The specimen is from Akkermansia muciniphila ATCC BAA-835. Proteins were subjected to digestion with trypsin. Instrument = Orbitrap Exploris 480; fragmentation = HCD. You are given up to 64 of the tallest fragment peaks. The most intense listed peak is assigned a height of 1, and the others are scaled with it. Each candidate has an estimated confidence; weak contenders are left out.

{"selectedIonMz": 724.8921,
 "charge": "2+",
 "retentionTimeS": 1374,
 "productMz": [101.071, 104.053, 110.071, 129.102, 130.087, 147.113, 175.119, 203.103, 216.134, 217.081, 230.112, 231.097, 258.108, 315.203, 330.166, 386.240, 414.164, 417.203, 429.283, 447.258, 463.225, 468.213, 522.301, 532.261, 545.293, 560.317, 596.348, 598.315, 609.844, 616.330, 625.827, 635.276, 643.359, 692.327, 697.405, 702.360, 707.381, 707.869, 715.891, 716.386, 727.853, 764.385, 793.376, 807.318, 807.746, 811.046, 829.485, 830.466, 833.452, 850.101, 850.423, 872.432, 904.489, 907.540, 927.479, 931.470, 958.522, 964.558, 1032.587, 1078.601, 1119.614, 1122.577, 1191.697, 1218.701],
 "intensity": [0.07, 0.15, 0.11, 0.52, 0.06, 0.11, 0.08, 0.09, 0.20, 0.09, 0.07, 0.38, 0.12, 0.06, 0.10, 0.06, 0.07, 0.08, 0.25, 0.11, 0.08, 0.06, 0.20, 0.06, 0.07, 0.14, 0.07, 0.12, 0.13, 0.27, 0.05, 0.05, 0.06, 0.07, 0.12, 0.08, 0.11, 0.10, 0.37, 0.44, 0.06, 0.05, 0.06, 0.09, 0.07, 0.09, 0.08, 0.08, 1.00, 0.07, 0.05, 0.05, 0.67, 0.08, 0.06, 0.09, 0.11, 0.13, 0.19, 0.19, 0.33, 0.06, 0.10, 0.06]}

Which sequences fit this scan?
TEVSKAPVDSFIR 99%

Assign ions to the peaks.
175.119: y1 +R, 522.301: y4 +SFI, 833.452: y7 +PVD, 904.489: y8 +A, 1032.587: y9 +K, 1119.614: y10 +S, 560.317: y10++, 609.844: y11++ +V, 231.097: b2 +TE, 330.166: b3 +V, 545.293: b5 +SK, 616.330: b6 +A, 927.479: b9 +PVD, 598.315: b6-H2O, 203.103: a2, 715.891: precursor-H2O++, 216.134: int(SK), 315.203: int(VSK), 386.240: int(VSKA), 716.386: precursor-H2O++ M+1

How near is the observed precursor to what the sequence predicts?
The deviation from the calculated m/z of 724.8908 is +1.8 ppm.

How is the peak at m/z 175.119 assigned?
For m/z 175.119, the assignment is y1: the last residue (R), charge 1+.